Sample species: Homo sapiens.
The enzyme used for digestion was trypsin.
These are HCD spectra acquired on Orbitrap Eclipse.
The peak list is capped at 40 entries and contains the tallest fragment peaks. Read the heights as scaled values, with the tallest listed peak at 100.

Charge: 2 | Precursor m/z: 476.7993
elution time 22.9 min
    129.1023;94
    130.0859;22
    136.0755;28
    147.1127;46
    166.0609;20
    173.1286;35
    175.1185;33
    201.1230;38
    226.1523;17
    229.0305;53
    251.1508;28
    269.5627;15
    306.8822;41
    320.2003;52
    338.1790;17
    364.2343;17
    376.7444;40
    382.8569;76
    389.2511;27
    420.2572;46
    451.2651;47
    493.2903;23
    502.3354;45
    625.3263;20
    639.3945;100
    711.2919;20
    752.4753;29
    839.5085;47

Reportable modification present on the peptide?
Negative.

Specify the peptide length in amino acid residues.
The peptide is 8 residues long.

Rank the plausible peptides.
LSIHINKK (99%)

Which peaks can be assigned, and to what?
129.1023 y1-H2O | 130.0859 y1-NH3 | 147.1127 y1 | 173.1286 a2 | 201.1230 b2 | 251.1508 internal IH | 320.2003 y5++ | 338.1790 internal SIH | 364.2343 internal IHI | 376.7444 y6++ | 389.2511 y3 | 420.2572 y7++ | 451.2651 b4 | 493.2903 internal HINK | 502.3354 y4 | 639.3945 y5 | 752.4753 y6 | 839.5085 y7

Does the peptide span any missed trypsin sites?
Missed sites: 1, after K7.

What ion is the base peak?
At m/z 639.3945 the ion is y5, which denotes the last 5 residues (HINKK), charge 1+.